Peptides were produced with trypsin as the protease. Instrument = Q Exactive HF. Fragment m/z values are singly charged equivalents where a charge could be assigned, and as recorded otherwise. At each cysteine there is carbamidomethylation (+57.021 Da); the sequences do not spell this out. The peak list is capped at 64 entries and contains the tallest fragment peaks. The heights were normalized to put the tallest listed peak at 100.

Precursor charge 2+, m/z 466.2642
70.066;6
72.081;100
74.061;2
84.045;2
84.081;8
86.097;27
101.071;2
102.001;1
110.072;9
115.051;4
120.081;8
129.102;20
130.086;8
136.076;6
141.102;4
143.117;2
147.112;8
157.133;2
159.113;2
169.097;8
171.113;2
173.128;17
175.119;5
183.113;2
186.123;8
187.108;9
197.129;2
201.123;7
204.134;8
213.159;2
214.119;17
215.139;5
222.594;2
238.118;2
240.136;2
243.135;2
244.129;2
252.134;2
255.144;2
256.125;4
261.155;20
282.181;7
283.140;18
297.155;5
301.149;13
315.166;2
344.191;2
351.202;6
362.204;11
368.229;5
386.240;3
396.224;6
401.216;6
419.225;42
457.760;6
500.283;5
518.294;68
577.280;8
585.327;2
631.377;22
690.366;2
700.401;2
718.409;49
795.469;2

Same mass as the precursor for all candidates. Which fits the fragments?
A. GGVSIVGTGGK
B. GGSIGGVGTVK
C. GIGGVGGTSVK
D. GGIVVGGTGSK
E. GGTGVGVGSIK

Answer: A
Matched ions (b and y): 11 for A, 3 for B, 2 for C, 2 for D and 2 for E.

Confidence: secure
Peak assignments: 72.081 V immonium, 74.061 T immonium, 84.081 K-NH3 immonium, 86.097 L/I immonium, 115.051 b_2, 129.102 y_1-H2O, 130.086 y_1-NH3, 147.112 y_1, 173.128 int(SI-CO), 183.113 int(SI-H2O), 186.123 a_3, 187.108 y_2-NH3, 201.123 int(SI), 204.134 y_2, 213.159 int(IV), 214.119 b_3, 244.129 y_3-NH3, 261.155 y_3, 283.140 b_4-H2O, 301.149 b_4, 315.166 int(VGTG), 344.191 y_4-H2O, 362.204 y_4, 396.224 b_5-H2O, 401.216 y_5-H2O, 419.225 y_5, 500.283 y_6-H2O, 518.294 y_6, 631.377 y_7, 700.401 y_8-H2O, 718.409 y_8